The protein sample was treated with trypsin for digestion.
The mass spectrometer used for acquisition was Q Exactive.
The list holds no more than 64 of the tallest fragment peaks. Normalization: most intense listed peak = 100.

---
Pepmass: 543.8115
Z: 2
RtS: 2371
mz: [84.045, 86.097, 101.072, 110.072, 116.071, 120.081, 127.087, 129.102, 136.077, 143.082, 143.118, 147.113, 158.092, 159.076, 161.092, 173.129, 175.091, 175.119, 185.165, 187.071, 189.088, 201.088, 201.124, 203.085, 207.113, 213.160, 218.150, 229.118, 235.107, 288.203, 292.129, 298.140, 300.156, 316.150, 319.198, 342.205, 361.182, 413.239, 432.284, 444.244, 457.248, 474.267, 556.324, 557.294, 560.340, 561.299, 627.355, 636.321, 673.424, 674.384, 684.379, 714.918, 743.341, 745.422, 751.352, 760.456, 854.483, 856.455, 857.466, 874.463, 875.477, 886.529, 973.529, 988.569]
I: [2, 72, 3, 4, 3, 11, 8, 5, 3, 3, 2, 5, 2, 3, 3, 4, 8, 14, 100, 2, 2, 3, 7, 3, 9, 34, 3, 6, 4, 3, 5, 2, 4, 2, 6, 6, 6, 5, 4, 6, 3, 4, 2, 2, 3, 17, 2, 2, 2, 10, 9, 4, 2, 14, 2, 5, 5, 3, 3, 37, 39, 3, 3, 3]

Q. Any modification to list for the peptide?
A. The answer is no.

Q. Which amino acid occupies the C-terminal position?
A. Residue: arginine (R).

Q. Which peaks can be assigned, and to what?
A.
immonium E-H2O	84.045
immonium L/I	86.097
y1-NH3	158.092
int. GE-CO	159.076
int. IS-CO	173.129
y1	175.119
a2	185.165
int. GE	187.071
int. EA	201.088
int. IS	201.124
b2	213.160
int. VE	229.118
int. VEA	300.156
b3	342.205
y3	361.182
b4	413.239
y4	474.267
y5	561.299
y6	674.384
y7	745.422
y8-H2O	856.455
y8	874.463
y9	973.529

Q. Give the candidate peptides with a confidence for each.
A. IVEAISLGER
Reliability: confident, 99%
Other possibilities: none found

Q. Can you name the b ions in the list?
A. b2, b3 and b4.

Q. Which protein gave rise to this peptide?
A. ATP/GTP binding protein (Partial match) (FRAAL0472, Q0RTF2), residues 585 to 594.

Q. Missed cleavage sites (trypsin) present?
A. No site was missed.